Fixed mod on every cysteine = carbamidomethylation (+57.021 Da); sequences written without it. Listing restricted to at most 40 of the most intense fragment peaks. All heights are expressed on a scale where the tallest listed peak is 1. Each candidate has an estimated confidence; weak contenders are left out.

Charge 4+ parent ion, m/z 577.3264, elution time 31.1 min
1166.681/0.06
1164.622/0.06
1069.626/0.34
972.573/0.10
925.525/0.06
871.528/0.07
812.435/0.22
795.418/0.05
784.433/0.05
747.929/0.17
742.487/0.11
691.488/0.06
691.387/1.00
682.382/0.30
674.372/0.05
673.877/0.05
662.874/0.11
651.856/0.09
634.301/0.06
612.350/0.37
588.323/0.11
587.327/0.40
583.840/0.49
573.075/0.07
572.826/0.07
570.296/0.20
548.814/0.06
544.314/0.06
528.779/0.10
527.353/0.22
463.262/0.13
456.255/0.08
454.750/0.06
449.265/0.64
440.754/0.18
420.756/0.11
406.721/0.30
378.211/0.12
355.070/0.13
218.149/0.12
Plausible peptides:
  VRAENK[+114.0429]IGTGPPTESKPVIAK (almost certain)
Mods: a diglycine remnant of ubiquitin on K6 | Elemental formula: C100H172N30O32 | Precursor mass error: +0.5 ppm | Intensity explained: 67% | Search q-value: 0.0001 | Measured neutral mass: 2305.276 Da | Residues whose order the peaks leave open: V1-E4, S15-K16, P17-I19, A20-K21
Peaks accounted for:
1166.681/0.06 y(11)
1164.622/0.06 unknown
1069.626/0.34 y(10)
972.573/0.10 y(9)
925.525/0.06 b(7)
871.528/0.07 y(8)
812.435/0.22 b(6)
795.418/0.05 b(6)-NH3
784.433/0.05 unknown
747.929/0.17 y(15)++
742.487/0.11 y(7)
691.488/0.06 unknown
691.387/1.00 y(14)++
682.382/0.30 y(14)-H2O++
674.372/0.05 unknown
673.877/0.05 unknown
662.874/0.11 y(13)++
651.856/0.09 unknown
634.301/0.06 unknown
612.350/0.37 y(12)++
588.323/0.11 unknown
587.327/0.40 unknown
583.840/0.49 y(11)++
573.075/0.07 parent-NH3++++
572.826/0.07 parent-H2O++++
570.296/0.20 b(5)
548.814/0.06 unknown
544.314/0.06 unknown
528.779/0.10 unknown
527.353/0.22 y(5)
463.262/0.13 b(7)++
456.255/0.08 b(4)
454.750/0.06 b(7)-NH3++
449.265/0.64 unknown
440.754/0.18 unknown
420.756/0.11 unknown
406.721/0.30 b(6)++
378.211/0.12 unknown
355.070/0.13 unknown
218.149/0.12 y(2)

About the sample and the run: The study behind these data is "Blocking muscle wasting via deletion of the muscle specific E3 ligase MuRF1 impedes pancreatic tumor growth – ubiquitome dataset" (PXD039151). The sample is from Mus musculus. Sample details: material: tibialis anterior muscle (pooled); extract: diGly (K-ε-GG) ubiquitin remnant peptide enrichment. The protease used was trypsin. MS/MS on Orbitrap Fusion Lumos, fragmentation by HCD.